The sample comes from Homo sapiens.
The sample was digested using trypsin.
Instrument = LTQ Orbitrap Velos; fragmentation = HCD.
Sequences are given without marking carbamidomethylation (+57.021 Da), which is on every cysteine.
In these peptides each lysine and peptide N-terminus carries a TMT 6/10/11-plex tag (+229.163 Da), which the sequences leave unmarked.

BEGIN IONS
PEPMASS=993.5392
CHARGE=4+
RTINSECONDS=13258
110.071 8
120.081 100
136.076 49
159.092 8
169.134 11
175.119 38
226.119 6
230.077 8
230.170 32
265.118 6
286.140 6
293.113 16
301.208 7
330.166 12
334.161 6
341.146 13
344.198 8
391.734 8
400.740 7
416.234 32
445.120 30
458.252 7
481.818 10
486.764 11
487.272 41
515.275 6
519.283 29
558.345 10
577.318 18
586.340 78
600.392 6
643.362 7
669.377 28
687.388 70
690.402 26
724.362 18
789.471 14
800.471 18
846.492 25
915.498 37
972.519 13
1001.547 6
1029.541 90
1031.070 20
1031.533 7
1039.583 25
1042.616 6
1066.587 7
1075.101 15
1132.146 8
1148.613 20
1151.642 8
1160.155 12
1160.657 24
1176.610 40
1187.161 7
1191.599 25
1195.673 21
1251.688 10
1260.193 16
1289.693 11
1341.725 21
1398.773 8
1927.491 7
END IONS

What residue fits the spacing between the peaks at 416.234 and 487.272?
Gap: 71.038 | Match: alanine (A) | Residue mass: 71.037

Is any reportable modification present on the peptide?
No.

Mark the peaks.
y1 +R 175.12
y6 724.36
y11 1191.60
y16²⁺ 1039.58
y17²⁺ +A 1075.10
y19²⁺ +GL 1160.16
y20²⁺ +A 1195.67
y21²⁺ +E 1260.19
y22²⁺ +Y 1341.73
b1 +A 301.21
b2 +D 416.23
b3 +A 487.27
b4 +V 586.34
b5 +T 687.39
b6 +L 800.47
b7 +D 915.50
b8 +G 972.52
b9 +G 1029.54
b10 +F 1176.61
b11 +I 1289.69
y16-NH3²⁺ 1031.07
y17-NH3²⁺ 1066.59
y19-NH3²⁺ 1151.64
y20-NH3²⁺ 1187.16
y21-NH3²⁺ 1251.69
b5-H2O 669.38
a4 558.35
a9 1001.55
a10 1148.61
int DGG 230.08
int YE-CO 265.12
int DAV 286.14
int YE 293.11
int TLD 330.17
F immonium 120.08
Y immonium 136.08
whole tag 230.17
y19²⁺ 13C 1160.66

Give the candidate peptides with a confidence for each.
ADAVTLDGGFIYEAGLAPYKLRPVAAEVYGTER, 99%